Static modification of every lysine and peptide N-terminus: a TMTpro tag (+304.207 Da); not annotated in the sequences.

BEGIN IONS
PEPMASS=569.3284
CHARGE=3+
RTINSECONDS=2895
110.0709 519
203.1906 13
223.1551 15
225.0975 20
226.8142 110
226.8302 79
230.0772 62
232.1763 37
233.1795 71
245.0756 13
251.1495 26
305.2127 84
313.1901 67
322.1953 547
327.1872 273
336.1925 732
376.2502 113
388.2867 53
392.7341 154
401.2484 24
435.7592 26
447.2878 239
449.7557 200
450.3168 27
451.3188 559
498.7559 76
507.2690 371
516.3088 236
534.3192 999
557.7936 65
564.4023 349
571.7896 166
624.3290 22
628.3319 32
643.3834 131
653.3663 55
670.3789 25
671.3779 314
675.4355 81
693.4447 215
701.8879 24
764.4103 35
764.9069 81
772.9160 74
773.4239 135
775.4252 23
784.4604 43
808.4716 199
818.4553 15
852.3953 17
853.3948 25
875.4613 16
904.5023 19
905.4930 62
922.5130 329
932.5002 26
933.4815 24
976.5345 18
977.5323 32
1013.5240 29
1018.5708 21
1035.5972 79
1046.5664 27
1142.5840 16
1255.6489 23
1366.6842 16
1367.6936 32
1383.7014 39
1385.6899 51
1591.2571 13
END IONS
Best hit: AASHLNDELK, secure
Modified residues: only the fixed ones
Chemical formula: C62[13C]14H126N16[15N]4O23
Bonds covered: 9 of 9
Observed mass: 1704.963 Da
Residues the ladder does not order: none
What each peak is: 451.32 -> y1, 564.40 -> y2, 693.44 -> y3, 808.47 -> y4, 922.51 -> y5, 1035.60 -> y6, 376.25 -> b1, 447.29 -> b2, 534.32 -> b3, 671.38 -> b4, 336.19 -> b4 2+, 784.46 -> b5, 392.73 -> b5 2+, 449.76 -> b6 2+, 1013.52 -> b7, 507.27 -> b7 2+, 571.79 -> b8 2+, 1255.65 -> b9, 628.33 -> b9 2+, 675.44 -> y3-H2O, 904.50 -> y5-H2O, 905.49 -> y5-NH3, 1018.57 -> y6-NH3, 516.31 -> b3-H2O, 653.37 -> b4-H2O, 327.19 -> b4-H2O 2+, 498.76 -> b7-NH3 2+, 643.38 -> a4, 223.16 -> int HL-CO, 225.10 -> int SH, 230.08 -> int ND, 245.08 -> int DE, 251.15 -> int HL, 110.07 -> imm(H), 305.21 -> cleaved tag

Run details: Enzyme used for proteolysis: trypsin. These spectra were measured on Orbitrap Fusion Lumos.